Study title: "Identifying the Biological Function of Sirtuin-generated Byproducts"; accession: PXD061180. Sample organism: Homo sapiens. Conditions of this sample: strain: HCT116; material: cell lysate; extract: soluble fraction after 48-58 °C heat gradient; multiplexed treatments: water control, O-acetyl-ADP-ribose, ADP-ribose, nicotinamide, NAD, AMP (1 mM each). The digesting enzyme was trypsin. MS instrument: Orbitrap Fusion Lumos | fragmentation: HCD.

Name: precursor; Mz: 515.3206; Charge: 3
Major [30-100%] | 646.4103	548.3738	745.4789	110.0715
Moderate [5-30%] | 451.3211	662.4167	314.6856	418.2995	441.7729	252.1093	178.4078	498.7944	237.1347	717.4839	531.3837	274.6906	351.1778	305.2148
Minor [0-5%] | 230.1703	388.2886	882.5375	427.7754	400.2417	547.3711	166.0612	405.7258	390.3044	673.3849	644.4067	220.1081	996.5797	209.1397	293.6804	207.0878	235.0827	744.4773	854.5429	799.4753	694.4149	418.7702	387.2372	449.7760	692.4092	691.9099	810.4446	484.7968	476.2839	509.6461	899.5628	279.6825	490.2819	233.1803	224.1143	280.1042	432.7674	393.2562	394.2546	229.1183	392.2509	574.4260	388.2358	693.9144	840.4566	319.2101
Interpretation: [TMTpro]-LIDVHNPK[TMTpro] (confidence 0.99)
Mass error: +1.3 ppm | Organism: Homo sapiens
Assignments:
| m/z | ion |
|---|---|
| 646.4103 | b3 |
| 548.3738 | y2 |
| 745.4789 | b4 |
| 110.0715 | H immonium |
| 451.3211 | y1 |
| 662.4167 | y3 |
| 418.2995 | b1 |
| 441.7729 | b5++ |
| 252.1093 | internal-HN |
| 498.7944 | b6++ |
| 237.1347 | internal-VH |
| 717.4839 | a4 |
| 531.3837 | b2 |
| 274.6906 | y2++ |
| 351.1778 | internal-VHN |
| 305.2148 | cleaved tag |
| 882.5375 | b5 |
| 400.2417 | y4++ |
| 390.3044 | a1 |
| 644.4067 | y3-H2O |
| 996.5797 | b6 |
| 209.1397 | internal-VH-CO |
| 854.5429 | a5 |
| 799.4753 | y4 |
| 449.7760 | y5++ |
| 509.6461 | p-NH3+++ |
| 490.2819 | b6-NH3++ |
| 224.1143 | internal-HN-CO |
| 432.7674 | b5-H2O++ |
| 229.1183 | internal-ID |